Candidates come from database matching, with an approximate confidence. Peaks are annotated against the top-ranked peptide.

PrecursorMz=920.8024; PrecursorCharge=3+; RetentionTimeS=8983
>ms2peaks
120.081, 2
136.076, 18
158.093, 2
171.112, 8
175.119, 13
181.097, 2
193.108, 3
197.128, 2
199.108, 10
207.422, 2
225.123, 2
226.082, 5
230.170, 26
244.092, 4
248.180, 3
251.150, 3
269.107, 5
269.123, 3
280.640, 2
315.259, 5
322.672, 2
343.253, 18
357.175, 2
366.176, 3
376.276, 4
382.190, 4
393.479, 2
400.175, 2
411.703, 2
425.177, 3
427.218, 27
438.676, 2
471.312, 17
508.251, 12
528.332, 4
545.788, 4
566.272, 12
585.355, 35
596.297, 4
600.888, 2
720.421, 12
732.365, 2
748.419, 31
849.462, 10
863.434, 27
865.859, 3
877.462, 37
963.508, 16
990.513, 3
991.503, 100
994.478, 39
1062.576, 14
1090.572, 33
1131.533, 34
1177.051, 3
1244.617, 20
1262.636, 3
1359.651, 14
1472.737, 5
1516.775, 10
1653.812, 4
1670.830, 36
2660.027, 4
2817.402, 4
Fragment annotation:
120.08: immonium F
136.08: immonium Y
158.09: y(1)-NH3
171.11: IG internal
175.12: y(1)
181.10: PT-H2O internal
197.13: VP internal
199.11: PT internal
226.08: EN-H2O internal
230.17: tag ion
244.09: EN internal
251.15: IH internal
269.11: HM internal
315.26: a(1)
343.25: b(1)
366.18: DIH internal
382.19: IHM internal
427.22: PTID internal
471.31: b(2)
508.25: y(4)
528.33: b(3)
566.27: y(9)^2
585.36: b(4)
720.42: a(5)
732.37: y(6)-NH3
748.42: b(5)
849.46: a(6)
863.43: y(7)
877.46: b(6)
963.51: a(7)
991.50: b(7)
994.48: y(8)
1062.58: a(8)
1090.57: b(8)
1131.53: y(9)
1244.62: y(10)
1359.65: y(11)
1472.74: y(12)
1516.78: b(12)
1653.81: y(14)-NH3
1670.83: y(14)
Top hit: (+229.16)-IQGGYENVPTIDIHMNQIGFER (very high, 99%)
Mods: a TMT 6/10/11-plex tag on the N-terminus
Molecular formula: C119[13C]4H191N32[15N]O37S
Precursor error: -1.8 ppm
Intensity explained: 91%
Bonds covered: 16 of 21
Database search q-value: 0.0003
Organism: Homo sapiens
Neutral mass: 2759.385 Da

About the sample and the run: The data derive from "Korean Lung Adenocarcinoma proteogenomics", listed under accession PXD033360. Sample organism: Homo sapiens. Sample conditions: material: lung tissue; clinical group: never-smoker lung adenocarcinoma without EGFR or ALK alteration; extract: tryptic peptides, high-pH reversed-phase fraction, global proteome; fraction: 12. Enzyme: trypsin. Instrument: Q Exactive; fragmentation: HCD.